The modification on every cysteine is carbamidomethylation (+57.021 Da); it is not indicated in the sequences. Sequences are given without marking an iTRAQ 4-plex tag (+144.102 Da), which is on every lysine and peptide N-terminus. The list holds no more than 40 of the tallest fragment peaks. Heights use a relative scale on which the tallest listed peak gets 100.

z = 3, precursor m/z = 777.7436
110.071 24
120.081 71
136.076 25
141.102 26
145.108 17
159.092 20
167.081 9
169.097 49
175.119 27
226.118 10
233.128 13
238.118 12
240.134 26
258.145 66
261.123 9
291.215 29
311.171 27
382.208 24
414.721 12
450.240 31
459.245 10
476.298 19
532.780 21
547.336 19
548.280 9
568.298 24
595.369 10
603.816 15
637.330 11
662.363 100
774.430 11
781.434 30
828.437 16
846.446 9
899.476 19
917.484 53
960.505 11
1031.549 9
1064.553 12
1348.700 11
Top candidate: AFLADPSAFAAAAPAAAATTAAPAA (highly likely, 90%)
Modifications: only the fixed ones | Formula: C103[13C]3H163N26[15N]O32 | Monoisotopic mass: 2330.2028 Da | Precursor error: +2.6 ppm | Matched intensity: 60% | Bond coverage: 8 of 24 | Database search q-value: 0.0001 | Organism: Mus musculus
Peak assignments:
ion	m/z
b5	662.363
Imm-F	120.081
y3	258.145
b8	917.484
int(AP)	169.097
y4-H2O	311.171
int(AP-CO)	141.102
y3-H2O	240.134
int(PAAAA)	382.208
b8-H2O	899.476
b3	476.298
b4	547.336
cleaved tag	145.108
b7-H2O	828.437
b9	1064.553
b13	1348.700
b7	846.446

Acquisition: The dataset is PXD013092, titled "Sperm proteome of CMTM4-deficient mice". The biological material was derived from Mus musculus. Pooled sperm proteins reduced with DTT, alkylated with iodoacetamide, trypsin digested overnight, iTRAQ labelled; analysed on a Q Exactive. Conditions of this sample: material: sperm; itraq mix: Cmtm4 knockout and wild type. Proteins were cut into peptides with trypsin. The mass spectrometer used for acquisition was Q Exactive.